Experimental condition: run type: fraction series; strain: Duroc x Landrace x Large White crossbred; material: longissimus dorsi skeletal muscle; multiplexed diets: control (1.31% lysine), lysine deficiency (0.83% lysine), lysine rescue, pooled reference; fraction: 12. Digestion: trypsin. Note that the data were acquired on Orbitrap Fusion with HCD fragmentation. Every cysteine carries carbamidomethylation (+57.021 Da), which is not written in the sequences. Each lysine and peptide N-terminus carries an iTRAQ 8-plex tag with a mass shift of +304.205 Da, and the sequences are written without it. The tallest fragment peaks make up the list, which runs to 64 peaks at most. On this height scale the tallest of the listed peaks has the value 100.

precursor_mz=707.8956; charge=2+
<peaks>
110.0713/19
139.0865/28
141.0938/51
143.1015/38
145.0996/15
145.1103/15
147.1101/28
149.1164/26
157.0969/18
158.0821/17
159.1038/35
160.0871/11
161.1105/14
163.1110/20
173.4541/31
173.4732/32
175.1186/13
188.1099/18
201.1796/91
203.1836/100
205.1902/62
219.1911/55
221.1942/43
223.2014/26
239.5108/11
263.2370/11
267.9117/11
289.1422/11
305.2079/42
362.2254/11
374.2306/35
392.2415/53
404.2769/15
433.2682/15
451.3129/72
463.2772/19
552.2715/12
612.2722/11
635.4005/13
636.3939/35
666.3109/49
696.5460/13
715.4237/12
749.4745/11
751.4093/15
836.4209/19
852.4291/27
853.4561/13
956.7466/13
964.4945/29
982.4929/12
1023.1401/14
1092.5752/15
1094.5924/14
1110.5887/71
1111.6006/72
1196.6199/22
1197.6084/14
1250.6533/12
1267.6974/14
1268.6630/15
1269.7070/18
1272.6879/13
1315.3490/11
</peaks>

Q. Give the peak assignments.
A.
451.3129 y1 +K
636.3939 y3 +GQ
749.4745 y4 +L
392.2415 b1 +S
552.2715 b2 +C
666.3109 b3 +N
836.4209 b5 +LG
964.4945 b6 +Q
305.2079 whole tag

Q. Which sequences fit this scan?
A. {"SCNLGQK": 0.98}

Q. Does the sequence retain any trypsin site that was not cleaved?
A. No.